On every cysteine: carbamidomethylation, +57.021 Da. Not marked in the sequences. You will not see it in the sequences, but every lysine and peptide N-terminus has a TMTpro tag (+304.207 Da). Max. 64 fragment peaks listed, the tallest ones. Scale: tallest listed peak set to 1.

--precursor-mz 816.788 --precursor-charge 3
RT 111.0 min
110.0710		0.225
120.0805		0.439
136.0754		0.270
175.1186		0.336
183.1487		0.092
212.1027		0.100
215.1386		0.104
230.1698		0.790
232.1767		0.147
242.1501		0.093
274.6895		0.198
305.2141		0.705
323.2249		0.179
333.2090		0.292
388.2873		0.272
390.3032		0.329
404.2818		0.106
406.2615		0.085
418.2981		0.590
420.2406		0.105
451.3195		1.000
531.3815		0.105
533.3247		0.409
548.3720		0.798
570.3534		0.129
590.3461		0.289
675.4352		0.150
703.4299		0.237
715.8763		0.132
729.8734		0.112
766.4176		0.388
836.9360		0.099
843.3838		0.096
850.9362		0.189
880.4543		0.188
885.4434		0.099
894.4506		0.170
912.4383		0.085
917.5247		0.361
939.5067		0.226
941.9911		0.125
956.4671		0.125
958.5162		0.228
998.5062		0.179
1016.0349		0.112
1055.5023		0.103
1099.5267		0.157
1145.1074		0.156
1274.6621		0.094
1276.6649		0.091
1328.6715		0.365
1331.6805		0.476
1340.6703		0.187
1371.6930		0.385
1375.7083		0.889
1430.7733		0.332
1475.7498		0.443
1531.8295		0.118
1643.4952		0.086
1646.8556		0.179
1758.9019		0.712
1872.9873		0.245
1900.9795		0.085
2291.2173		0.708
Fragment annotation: 136.0754 is immonium Y, 274.6895 is y2 2+, 305.2141 is intact tag, 390.3032 is a1, 418.2981 is b1, 451.3195 is y1, 533.3247 is b2, 548.3720 is y2, 590.3461 is b3, 675.4352 is a4, 703.4299 is b4, 766.4176 is y11 2+, 917.5247 is b6, 958.5162 is y15 2+, 1016.0349 is y16 2+, 1430.7733 is y10, 1531.8295 is y11, 1646.8556 is y12, 1872.9873 is a15, 1900.9795 is b15
Rank 1: LDGLVDTPTGYIESLPK with a sodium ion in place of a proton (+21.982 Da) (unlocalised)
Match confidence: 90%
Could also be: n/a
Source protein: Nucleosome assembly protein 1-like 1 (Nap1l1, P28656)
Protein positions: 56-72

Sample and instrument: Species sampled: Mus musculus. Recorded for this sample: material: chondrocytes; extract: total protein (unenriched); fraction: 05. The peptides come from proteins digested with trypsin. The mass spectrometer was Orbitrap Fusion Lumos.